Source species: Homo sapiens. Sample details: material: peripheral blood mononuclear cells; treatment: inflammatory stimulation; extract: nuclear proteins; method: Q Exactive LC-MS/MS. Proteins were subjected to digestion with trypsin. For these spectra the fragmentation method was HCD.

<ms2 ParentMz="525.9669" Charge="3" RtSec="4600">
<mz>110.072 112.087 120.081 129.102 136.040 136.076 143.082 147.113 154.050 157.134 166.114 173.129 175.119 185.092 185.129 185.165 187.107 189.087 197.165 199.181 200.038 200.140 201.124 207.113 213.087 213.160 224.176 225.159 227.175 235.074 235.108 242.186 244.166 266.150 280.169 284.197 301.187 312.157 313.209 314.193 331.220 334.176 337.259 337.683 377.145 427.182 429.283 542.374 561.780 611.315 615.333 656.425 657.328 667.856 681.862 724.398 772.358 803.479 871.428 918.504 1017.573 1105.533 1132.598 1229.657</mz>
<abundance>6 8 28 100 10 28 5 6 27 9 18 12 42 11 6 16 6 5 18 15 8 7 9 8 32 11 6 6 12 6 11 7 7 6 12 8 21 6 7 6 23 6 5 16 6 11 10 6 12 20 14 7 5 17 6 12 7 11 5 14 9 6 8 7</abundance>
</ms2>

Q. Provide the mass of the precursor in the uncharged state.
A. The value is 1574.879 Da, the product of (m/z − 1.00728) and 3.

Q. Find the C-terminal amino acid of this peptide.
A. The residue is arginine (R).

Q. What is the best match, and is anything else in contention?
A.
#1 KLIVAYVDDLDRR (near certain, 99%)

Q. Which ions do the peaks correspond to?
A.
- immonium R-NH3, 112.087
- immonium Y, 136.076
- y2++, 166.114
- y1, 175.119
- b2-H2O, 224.176
- b2-NH3, 225.159
- b2, 242.186
- y4++, 280.169
- IVA internal, 284.197
- y2-H2O, 313.209
- y2-NH3, 314.193
- y2, 331.220
- VAY internal, 334.176
- b3-H2O, 337.259
- y5++, 337.683
- y9++, 561.780
- y10++, 611.315
- y5-NH3, 657.328
- y11++, 667.856
- y12++, 724.398
- y6-NH3, 772.358
- y7-NH3, 871.428
- y9-NH3, 1105.533

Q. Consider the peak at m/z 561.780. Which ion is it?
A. What appears at m/z 561.780 is y9++, namely the last 9 residues (AYVDDLDRR), charge 2+.

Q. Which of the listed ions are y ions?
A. y1, y2, y4, y5, y9, y10, y11 and y12.

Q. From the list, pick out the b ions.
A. b2.